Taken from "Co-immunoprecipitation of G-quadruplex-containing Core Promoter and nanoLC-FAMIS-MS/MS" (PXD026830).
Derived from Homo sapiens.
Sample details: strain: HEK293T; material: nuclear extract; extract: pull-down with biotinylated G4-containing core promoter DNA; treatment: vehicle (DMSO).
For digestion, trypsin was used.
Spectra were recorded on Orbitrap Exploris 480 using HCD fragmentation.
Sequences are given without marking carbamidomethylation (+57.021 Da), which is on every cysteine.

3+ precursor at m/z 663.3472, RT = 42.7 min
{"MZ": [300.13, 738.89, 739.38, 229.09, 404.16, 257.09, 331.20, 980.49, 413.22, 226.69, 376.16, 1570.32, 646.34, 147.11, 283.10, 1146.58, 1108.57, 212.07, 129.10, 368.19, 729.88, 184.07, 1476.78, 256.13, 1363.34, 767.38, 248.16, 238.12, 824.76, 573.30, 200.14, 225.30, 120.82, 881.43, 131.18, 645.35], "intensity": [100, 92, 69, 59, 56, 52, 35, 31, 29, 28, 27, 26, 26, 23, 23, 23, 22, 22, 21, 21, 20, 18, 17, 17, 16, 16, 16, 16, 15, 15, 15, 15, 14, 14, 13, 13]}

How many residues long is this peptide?
The peptide has 20 residues.

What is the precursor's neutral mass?
1987.020 Da, from (m/z − 1.00728) × 3.

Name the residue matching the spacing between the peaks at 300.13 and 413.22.
Subtraction gives 113.09, which matches the residue mass of leucine or isoleucine (L/I) (113.08).

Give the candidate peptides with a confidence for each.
{"NNALVPGTIQVNGHGGQPSK": "very strong, 99%"}

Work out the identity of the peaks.
147.11 = y1 +K; 331.20 = y3 +PS; 573.30 = y6 +GGQ; 767.38 = y8 +GH; 881.43 = y9 +N; 980.49 = y10 +V; 1108.57 = y11 +Q; 1476.78 = y15; 738.89 = y15(2+); 229.09 = b2 +NN; 300.13 = b3 +A; 413.22 = b4 +L; 129.10 = y1-H2O; 729.88 = y15-H2O(2+); 212.07 = b2-NH3; 283.10 = b3-NH3; 238.12 = PGT-H2O internal; 256.13 = PGT internal

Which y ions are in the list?
y1, y3, y6, y8, y9, y10, y11 and y15.

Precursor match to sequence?
The theoretical m/z is 663.3485, which gives an error of -1.9 ppm.